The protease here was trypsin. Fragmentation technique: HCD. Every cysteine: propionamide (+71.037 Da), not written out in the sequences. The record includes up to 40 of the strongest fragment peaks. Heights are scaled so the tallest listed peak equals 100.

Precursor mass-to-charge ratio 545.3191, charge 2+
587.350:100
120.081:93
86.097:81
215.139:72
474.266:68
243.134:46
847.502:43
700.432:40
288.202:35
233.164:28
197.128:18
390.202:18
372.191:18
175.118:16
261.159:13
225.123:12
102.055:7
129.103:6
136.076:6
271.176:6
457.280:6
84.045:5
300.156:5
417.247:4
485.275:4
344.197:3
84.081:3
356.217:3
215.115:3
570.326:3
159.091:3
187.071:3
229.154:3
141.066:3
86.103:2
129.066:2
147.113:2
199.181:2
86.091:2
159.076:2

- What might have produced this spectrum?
  1) ELFILGEIR: very high, 99%

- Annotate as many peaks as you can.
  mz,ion
84.045,imm. E-H2O
86.097,imm. L/I
102.055,a1
120.081,imm. F
159.076,internal GE-CO
175.118,y1
187.071,internal GE
215.139,a2
225.123,b2-H2O
233.164,internal LF-CO
243.134,b2
261.159,internal LF
271.176,y2-NH3
288.202,y2
300.156,internal LGE
372.191,b3-H2O
390.202,b3
417.247,y3
474.266,y4
485.275,b4-H2O
570.326,y5-NH3
587.350,y5
700.432,y6
847.502,y7